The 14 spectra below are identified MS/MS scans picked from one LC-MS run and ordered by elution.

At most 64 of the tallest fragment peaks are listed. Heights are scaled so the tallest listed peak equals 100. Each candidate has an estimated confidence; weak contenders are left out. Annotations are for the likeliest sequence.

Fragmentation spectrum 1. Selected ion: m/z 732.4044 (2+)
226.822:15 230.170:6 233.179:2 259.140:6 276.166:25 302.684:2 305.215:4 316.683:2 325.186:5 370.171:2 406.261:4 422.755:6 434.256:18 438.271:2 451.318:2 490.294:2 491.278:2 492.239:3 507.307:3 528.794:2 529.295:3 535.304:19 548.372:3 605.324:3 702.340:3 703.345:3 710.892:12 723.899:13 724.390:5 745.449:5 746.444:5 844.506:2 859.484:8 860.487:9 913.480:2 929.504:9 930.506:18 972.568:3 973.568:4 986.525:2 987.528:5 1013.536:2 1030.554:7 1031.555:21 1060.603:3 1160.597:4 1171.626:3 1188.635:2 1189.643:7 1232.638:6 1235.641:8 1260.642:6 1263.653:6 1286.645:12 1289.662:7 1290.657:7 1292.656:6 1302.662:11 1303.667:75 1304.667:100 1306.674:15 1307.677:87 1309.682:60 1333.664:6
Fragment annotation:
276.166 → y2
535.304 → b2
434.256 → b1
929.504 → y8
860.487 → b5+i
859.484 → b5
1030.554 → y9
259.140 → y2-NH3
305.215 → whole tag
406.261 → a1
972.568 → b6
492.239 → y4
605.324 → y5
507.307 → a2
702.340 → y6-NH3
1188.635 → b8
Sequences that fit:
1. [TMTpro]-ETPLNLSETR (0.99)

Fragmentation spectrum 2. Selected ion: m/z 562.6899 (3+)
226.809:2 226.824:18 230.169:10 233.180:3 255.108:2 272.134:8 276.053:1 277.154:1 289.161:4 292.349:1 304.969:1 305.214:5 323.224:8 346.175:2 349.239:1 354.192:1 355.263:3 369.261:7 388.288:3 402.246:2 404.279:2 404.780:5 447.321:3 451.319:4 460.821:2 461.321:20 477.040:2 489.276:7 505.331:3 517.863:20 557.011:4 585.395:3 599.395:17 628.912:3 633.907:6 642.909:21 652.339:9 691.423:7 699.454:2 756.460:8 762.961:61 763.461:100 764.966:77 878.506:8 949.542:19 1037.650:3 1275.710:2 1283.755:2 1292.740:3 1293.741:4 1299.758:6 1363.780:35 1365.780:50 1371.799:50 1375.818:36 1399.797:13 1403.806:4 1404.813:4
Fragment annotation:
642.909 → b6²⁺
517.863 → b4²⁺
461.321 → b3²⁺
949.542 → y8
599.395 → b5²⁺
652.339 → y5
272.134 → y2-NH3
878.506 → y7
369.261 → b1²⁺
489.276 → y4
633.907 → b6-H2O²⁺
404.780 → b2²⁺
305.214 → whole tag
289.161 → y2
557.011 → prec-NH3³⁺
699.454 → b7²⁺
402.246 → y3
Sequences that fit:
1. [TMTpro]-K[TMTpro]ALLYSINR (0.99)

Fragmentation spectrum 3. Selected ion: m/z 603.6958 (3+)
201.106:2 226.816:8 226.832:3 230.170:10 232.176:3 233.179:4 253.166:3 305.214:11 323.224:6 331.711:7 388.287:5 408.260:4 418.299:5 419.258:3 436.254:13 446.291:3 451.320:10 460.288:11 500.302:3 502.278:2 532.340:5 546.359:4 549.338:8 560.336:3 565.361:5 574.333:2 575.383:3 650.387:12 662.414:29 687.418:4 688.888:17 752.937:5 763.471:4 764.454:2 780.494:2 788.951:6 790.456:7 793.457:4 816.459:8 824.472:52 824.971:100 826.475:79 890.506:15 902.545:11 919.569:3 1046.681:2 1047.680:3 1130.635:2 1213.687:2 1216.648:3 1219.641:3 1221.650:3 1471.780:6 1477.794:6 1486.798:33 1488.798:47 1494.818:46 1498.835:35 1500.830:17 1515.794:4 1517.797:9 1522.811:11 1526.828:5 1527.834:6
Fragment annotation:
662.414 → y3
890.506 → y5
436.254 → b1
650.387 → b3
460.288 → b5²⁺
305.214 → whole tag
902.545 → b5-NH3
451.320 → y1
549.338 → b2
331.711 → y3²⁺
565.361 → y2
763.471 → b4
793.457 → y4
687.418 → y9²⁺
408.260 → a1
500.302 → b6-NH3²⁺
919.569 → b5
1130.635 → b7-NH3
574.333 → b7²⁺
Sequences that fit:
1. [TMTpro]-MITLRPMPNK[TMTpro] (0.99)

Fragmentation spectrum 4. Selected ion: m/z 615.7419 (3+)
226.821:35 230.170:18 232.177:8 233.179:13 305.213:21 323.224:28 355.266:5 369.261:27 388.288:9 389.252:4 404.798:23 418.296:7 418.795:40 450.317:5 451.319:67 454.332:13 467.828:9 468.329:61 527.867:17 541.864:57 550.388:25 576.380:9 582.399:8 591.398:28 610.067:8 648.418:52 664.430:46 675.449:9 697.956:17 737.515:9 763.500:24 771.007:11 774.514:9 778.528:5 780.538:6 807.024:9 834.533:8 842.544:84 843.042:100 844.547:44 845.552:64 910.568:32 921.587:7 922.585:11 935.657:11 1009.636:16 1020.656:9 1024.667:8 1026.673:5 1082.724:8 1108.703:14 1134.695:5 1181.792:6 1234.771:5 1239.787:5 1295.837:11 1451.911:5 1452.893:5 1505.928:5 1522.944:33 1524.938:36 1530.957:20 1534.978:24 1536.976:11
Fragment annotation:
451.319 → y1
468.329 → b3²⁺
541.864 → b4²⁺
648.418 → b6²⁺
664.430 → y3
418.795 → b2²⁺
910.568 → y5
591.398 → b5²⁺
369.261 → b1²⁺
550.388 → y2
763.500 → y4
305.213 → whole tag
697.956 → b7²⁺
1009.636 → y6
1108.703 → y7
935.657 → b3
1295.837 → b6
737.515 → b1
610.067 → prec-NH3³⁺
1082.724 → b4
1181.792 → b5
Sequences that fit:
1. [TMTpro]-K[TMTpro]VVFVNVK[TMTpro] (0.99)

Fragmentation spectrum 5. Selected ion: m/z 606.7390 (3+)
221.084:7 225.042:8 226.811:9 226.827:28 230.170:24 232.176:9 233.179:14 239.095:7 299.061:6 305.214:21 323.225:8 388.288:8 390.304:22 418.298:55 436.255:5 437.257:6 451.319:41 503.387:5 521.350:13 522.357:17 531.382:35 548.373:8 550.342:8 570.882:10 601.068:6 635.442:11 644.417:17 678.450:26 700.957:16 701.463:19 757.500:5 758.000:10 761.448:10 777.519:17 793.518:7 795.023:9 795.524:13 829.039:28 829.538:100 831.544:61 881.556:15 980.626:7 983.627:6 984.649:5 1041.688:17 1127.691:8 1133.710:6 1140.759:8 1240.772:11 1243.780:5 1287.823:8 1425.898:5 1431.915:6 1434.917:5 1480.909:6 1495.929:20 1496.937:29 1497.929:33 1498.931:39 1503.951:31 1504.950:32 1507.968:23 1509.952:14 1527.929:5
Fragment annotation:
418.298 → b1
451.319 → y1
531.382 → b2
678.450 → b3
390.304 → a1
305.214 → whole tag
701.463 → y7²⁺+i
1041.688 → y4
644.417 → y6²⁺
777.519 → b4
700.957 → y7²⁺
521.350 → y4²⁺
570.882 → y5²⁺
1287.823 → y6
1140.759 → y5
601.068 → prec-NH3³⁺
503.387 → a2
Sequences that fit:
1. [TMTpro]-LIFVGTK[TMTpro]K[TMTpro] (0.99)

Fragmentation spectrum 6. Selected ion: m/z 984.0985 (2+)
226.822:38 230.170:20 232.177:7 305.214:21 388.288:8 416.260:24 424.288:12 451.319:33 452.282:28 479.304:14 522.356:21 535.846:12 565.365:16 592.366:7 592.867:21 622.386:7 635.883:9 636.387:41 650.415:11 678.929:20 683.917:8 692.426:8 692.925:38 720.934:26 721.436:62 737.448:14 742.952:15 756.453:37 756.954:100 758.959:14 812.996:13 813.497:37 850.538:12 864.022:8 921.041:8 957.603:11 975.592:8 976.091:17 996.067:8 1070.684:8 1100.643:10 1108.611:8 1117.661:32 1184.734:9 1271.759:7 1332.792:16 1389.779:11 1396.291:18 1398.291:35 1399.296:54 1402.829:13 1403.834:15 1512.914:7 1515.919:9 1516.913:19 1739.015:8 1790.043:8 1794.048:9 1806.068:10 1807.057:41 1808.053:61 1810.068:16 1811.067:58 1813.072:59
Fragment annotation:
1117.661 → y7
452.282 → b1
416.260 → y3
305.214 → whole tag
976.091 → prec-NH3²⁺+i
565.365 → b2
1403.834 → y10+i
737.448 → b4
1402.829 → y10
850.538 → b5
424.288 → a1
1100.643 → y7-NH3
1515.919 → y11
975.592 → prec-NH3²⁺
Sequences that fit:
1. [TMTpro]-FLATLPGK[TMTpro]DQLR (0.90)

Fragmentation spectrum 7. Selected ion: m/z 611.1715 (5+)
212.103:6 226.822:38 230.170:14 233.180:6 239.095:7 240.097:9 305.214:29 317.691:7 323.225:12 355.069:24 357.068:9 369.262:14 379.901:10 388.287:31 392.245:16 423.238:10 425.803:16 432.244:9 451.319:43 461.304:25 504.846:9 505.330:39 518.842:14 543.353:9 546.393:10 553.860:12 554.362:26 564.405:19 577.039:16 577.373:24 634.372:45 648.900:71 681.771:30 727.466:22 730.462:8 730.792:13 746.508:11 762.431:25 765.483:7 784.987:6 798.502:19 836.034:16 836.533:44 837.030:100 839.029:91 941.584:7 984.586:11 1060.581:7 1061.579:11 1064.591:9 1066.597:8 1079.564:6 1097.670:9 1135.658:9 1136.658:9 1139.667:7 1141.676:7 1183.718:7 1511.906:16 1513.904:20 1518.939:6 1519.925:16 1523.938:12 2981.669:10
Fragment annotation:
648.900 → y6²⁺
634.372 → b3
451.319 → y1
505.330 → b2
305.214 → whole tag
762.431 → b4
577.373 → y7³⁺+i
392.245 → b1
577.039 → y7³⁺
730.792 → y11³⁺+i
746.508 → int(SIIK[TMTpro])
543.353 → y4²⁺
730.462 → y11³⁺
1079.564 → b7-H2O
Sequences that fit:
1. [TMTpro]-SIEQTFSIIK[TMTpro]PNAMK[TMTpro]K[TMTpro] (0.99)
Probably co-isolated: [TMTpro]-K[TMTpro]LWAYIK[TMTpro] (3+), giving y2 564.405, y3 727.466, y4 798.502, y5 984.586, y6 1097.670

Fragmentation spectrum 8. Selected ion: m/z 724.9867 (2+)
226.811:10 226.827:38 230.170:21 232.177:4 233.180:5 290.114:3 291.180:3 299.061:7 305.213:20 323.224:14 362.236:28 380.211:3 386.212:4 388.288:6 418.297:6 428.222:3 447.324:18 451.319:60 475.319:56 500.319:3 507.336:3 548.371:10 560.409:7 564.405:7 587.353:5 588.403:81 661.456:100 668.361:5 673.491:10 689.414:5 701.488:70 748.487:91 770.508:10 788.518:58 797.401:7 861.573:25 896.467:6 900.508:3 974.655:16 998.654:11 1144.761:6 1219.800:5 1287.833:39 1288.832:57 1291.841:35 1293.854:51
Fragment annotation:
661.456 → y3
748.487 → y4
588.403 → b3
701.488 → b4
451.319 → y1
788.518 → b5
475.319 → b2
362.236 → b1
861.573 → y5
305.213 → whole tag
447.324 → a2
974.655 → y6
998.654 → b7
770.508 → b5-H2O
673.491 → a4
560.409 → a3
564.405 → y2
Sequences that fit:
1. [TMTpro]-GILISPLK[TMTpro] (0.99)

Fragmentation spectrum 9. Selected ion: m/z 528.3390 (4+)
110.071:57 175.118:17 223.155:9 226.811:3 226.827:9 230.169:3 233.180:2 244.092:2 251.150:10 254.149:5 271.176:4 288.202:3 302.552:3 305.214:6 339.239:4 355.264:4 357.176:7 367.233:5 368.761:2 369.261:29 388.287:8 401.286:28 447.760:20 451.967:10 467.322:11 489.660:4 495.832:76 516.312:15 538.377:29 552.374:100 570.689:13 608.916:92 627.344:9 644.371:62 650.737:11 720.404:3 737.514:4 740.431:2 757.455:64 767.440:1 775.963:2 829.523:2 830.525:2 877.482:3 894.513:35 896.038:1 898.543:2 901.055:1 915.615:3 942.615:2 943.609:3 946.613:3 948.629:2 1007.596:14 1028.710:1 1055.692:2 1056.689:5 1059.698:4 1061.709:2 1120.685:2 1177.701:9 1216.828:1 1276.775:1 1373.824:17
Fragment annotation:
552.374 → b5²⁺
608.916 → b6²⁺
495.832 → b4²⁺
757.455 → y6
644.371 → y5
110.071 → imm(H)
894.513 → y7
369.261 → b1²⁺
401.286 → y3
447.760 → y7²⁺
175.118 → y1
1373.824 → y12
516.312 → y4
1007.596 → y8
570.689 → b10³⁺
467.322 → b3²⁺
451.967 → b7³⁺
251.150 → int(LH)
1177.701 → y10
223.155 → int(LH-CO)
627.344 → y5-NH3
357.176 → int(IQD)
305.214 → whole tag
254.149 → int(PVG)
367.233 → int(PVGI)
271.176 → y2-NH3
489.660 → b8³⁺
737.514 → b1
877.482 → y7-NH3
288.202 → y2
244.092 → int(QD)
1120.685 → y9
740.431 → y6-NH3
1276.775 → y11
1216.828 → b6
Sequences that fit:
1. [TMTpro]-K[TMTpro]PVGILHIQDLLR (0.99)

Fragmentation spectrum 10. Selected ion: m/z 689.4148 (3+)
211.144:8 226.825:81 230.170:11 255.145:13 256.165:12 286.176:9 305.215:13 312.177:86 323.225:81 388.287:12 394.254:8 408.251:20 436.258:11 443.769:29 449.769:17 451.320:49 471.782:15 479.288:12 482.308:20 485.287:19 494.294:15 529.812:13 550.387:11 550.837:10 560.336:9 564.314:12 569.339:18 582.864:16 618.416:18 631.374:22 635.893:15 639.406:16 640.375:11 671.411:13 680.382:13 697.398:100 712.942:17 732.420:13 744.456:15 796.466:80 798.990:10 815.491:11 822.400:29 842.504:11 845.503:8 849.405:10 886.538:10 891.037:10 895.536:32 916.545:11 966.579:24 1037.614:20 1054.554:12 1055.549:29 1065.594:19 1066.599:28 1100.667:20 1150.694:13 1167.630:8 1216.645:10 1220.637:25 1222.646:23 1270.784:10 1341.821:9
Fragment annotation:
697.398 → y7
312.177 → y6-NH3²⁺
796.466 → y8
895.536 → y9
966.579 → y10
1100.667 → b9
1037.614 → y11
482.308 → y4
569.339 → y5
255.145 → y2-NH3
305.215 → whole tag
1150.694 → y12
680.382 → y7-NH3
256.165 → int(AAL)
640.375 → y6
916.545 → b7
1270.784 → b11
845.503 → b6
Sequences that fit:
1. [TMTpro]-ALTPSAALAAVVGASPLPR (0.99)

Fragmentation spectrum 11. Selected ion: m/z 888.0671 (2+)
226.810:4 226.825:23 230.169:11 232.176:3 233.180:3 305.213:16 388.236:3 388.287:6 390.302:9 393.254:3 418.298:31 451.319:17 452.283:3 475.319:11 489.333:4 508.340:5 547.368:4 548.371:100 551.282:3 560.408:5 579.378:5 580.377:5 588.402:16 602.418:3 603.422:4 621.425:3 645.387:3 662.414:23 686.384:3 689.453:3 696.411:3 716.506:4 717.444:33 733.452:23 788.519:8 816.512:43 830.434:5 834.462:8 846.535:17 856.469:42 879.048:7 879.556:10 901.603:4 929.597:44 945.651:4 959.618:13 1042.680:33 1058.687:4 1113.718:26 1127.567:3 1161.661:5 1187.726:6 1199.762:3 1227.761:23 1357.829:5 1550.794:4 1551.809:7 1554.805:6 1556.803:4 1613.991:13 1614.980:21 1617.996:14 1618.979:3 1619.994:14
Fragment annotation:
548.371 → y2
929.597 → b6
816.512 → b5
717.444 → b4
1042.680 → b7
418.298 → b1
1113.718 → b8
733.452 → y4
662.414 → y3
1227.761 → b9
451.319 → y1
846.535 → y5
305.213 → whole tag
588.402 → b3
959.618 → y6
475.319 → b2
879.556 → prec-NH3²⁺
390.302 → a1
788.519 → a5
1187.726 → y8
1357.829 → y10
560.408 → a3
1058.687 → y7
901.603 → a6
645.387 → y3-NH3
1199.762 → a9
689.453 → a4
Sequences that fit:
1. [TMTpro]-LGLEVLLANPK[TMTpro] (0.99)

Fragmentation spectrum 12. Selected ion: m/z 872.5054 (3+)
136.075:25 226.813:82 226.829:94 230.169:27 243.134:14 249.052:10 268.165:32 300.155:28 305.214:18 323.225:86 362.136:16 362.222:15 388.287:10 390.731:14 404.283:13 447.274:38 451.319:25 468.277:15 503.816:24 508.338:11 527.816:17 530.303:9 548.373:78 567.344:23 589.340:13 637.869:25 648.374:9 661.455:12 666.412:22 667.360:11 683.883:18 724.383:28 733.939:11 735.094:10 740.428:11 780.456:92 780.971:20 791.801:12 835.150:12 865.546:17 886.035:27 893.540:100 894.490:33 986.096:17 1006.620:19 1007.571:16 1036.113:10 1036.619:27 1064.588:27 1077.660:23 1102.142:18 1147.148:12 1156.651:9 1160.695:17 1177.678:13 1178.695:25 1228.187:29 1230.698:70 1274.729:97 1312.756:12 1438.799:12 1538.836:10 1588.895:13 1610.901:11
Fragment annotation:
893.540 → b6
1274.729 → y13
780.456 → b5
894.490 → y9
268.165 → int(PLG)
724.383 → y7
1064.588 → y11
136.075 → imm(Y)
1178.695 → b9
637.869 → y13²⁺
567.344 → b2
1077.660 → b8
666.412 → b3
1006.620 → b7
305.214 → whole tag
1160.695 → b9-H2O
865.546 → a6
1007.571 → y10
468.277 → b1
589.340 → y12²⁺
1177.678 → y12
667.360 → y6
1538.836 → y15
530.303 → y5
Sequences that fit:
1. [TMTpro]-YVVGGILATYPLGLGIGHAVQGR (0.99)

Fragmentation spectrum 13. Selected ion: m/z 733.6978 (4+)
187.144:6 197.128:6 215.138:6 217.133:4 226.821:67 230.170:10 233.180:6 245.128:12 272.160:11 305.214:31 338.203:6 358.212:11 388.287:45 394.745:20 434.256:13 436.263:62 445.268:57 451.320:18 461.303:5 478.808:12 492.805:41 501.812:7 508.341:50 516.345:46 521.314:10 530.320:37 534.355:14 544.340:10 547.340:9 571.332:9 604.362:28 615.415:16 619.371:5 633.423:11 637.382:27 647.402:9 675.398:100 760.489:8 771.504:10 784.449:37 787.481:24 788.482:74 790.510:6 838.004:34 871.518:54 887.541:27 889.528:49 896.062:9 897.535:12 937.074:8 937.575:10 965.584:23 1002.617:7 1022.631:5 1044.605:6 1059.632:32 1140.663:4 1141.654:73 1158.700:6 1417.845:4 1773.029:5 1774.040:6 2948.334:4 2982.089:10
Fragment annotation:
675.398 → b4
788.482 → b5
1141.654 → y7
871.518 → b6-H2O
508.341 → y2
889.528 → b6
516.345 → int(TK[TMTpro]-H2O)
784.449 → y4
838.004 → y9²⁺
1059.632 → b8
305.214 → whole tag
604.362 → b3
637.382 → y3
887.541 → y10²⁺
787.481 → y8²⁺
965.584 → y12²⁺
451.320 → y1
615.415 → int(VTK[TMTpro]-H2O)
534.355 → int(TK[TMTpro])
434.256 → b1
245.128 → int(PF)
897.535 → y5
358.212 → int(PFL)
633.423 → int(VTK[TMTpro])
272.160 → int(TIG)
937.575 → y11²⁺+i
896.062 → b12²⁺
547.340 → b2
647.402 → a4
571.332 → y7²⁺
760.489 → a5
937.074 → y11²⁺
1002.617 → b7
1044.605 → y6
790.510 → int(K[TMTpro]PFL)
1158.700 → b9
197.128 → int(LT-H2O)
215.138 → int(LT)
187.144 → int(LT-CO)
619.371 → y3-H2O
217.133 → int(PF-CO)
Sequences that fit:
1. [TMTpro]-ELGALTIGVVTK[TMTpro]PFLFEGK[TMTpro] (0.99)

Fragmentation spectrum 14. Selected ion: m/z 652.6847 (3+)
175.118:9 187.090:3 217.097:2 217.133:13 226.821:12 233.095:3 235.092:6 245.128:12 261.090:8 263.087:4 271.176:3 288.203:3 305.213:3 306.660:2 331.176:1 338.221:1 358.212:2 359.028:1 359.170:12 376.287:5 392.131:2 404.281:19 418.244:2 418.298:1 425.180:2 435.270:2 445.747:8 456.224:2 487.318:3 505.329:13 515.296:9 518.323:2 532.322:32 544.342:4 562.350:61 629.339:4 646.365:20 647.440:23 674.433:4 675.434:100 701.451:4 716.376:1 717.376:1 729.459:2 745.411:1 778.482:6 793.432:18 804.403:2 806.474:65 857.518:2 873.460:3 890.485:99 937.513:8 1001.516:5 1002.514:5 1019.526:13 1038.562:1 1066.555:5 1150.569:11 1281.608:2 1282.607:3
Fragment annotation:
675.434 → b4
890.485 → y7
806.474 → b5
562.350 → b3
532.322 → y4
647.440 → a4
646.365 → y5
404.281 → b1
793.432 → y6
1019.526 → y8
217.133 → int(PF-CO)
505.329 → b2
359.170 → int(PFN)
245.128 → int(PF)
1150.569 → y9
515.296 → y4-NH3
175.118 → y1
445.747 → y7²⁺
937.513 → b6
261.090 → int(ME)
235.092 → int(MM-CO)
778.482 → a5
1066.555 → b7
376.287 → a1
1002.514 → y8-H2O+i
1001.516 → y8-H2O
629.339 → y5-NH3
263.087 → int(MM)
544.342 → b3-H2O
873.460 → y7-NH3
305.213 → whole tag
271.176 → y2-NH3
233.095 → int(ME-CO)
487.318 → b2-H2O
1282.607 → y10+i
288.203 → y2
1281.608 → y10
358.212 → int(PFL)
392.131 → int(MME)
418.244 → y3-NH3
456.224 → int(PFNP)
435.270 → y3
716.376 → int(PFNPFL)
1038.562 → a7
Sequences that fit:
1. [TMTpro]-VTGIMMEPFNPFLR (0.99)

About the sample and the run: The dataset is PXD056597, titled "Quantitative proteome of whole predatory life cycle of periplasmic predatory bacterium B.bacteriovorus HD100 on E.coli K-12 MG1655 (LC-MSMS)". Material from Bdellovibrio bacteriovorus HD100 was analysed. Sample details: strain: HD100 and K-12 MG1655; material: cell pellet; genotype: wild type; medium: Ca/HEPES buffer. Proteins were proteolysed with trypsin. Instrument of acquisition: Orbitrap Fusion Lumos.